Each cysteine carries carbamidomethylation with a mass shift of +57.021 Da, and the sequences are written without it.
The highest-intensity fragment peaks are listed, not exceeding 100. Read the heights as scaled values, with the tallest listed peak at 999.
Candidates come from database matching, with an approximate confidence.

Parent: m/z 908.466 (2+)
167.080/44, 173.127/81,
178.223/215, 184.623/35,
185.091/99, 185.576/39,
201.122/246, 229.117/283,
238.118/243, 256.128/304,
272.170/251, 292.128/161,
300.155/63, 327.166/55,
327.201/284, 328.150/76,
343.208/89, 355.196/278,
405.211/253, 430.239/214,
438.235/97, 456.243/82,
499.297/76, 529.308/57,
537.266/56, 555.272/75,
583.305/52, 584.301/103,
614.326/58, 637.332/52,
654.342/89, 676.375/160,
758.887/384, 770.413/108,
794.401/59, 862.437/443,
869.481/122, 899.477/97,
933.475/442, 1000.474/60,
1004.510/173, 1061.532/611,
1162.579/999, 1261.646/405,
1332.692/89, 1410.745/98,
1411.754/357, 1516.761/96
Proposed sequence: DLAPSAVTGAAGEFVSAPR (prob. 99%)
Modifications: none
Chemical formula: C79H126N22O27
Monoisotopic mass: 1814.9163 Da
Intensity explained: 75%
From protein: Probable M18 family aminopeptidase 2 (apeB, I7FLC6)
Position in protein: 206-224
Neutral mass: 1814.917 Da
Termini: one end was not made by the enzyme
Peak annotations: 167.080 internal-PS-H2O; 185.091 internal-PS; 201.122 a2; 229.117 b2; 238.118 internal-APS-H2O; 256.128 internal-APS; 272.170 y2; 300.155 b3; 327.166 internal-APSA; 343.208 y3; 355.196 internal-PSAV; 405.211 internal-FVSA; 430.239 y4; 456.243 internal-PSAVT; 529.308 y5; 537.266 b6-H2O; 555.272 b6; 654.342 b7; 676.375 y6; 758.887 y16 2+; 794.401 y17 2+; 862.437 y8; 933.475 y9; 1004.510 y10; 1061.532 y11; 1162.579 y12; 1261.646 y13; 1332.692 y14; 1516.761 y16

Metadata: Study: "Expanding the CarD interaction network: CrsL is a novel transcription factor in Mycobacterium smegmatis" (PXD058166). The sample under study is from Mycolicibacterium smegmatis. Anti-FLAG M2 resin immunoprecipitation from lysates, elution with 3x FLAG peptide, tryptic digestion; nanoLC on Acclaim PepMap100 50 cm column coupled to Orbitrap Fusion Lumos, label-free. Sample conditions: material: cells; genotype: ApeB-FLAG; treatment: anhydrotetracycline induction; dose: 10 ng/mL anhydrotetracycline; time: stationary phase (24 h); medium: Middlebrook 7H9 with 0.2% glycerol and 0.05% Tween 80; extract: anti-FLAG immunoprecipitation eluate. Enzyme: trypsin. MS/MS on Orbitrap Fusion Lumos, fragmentation by HCD.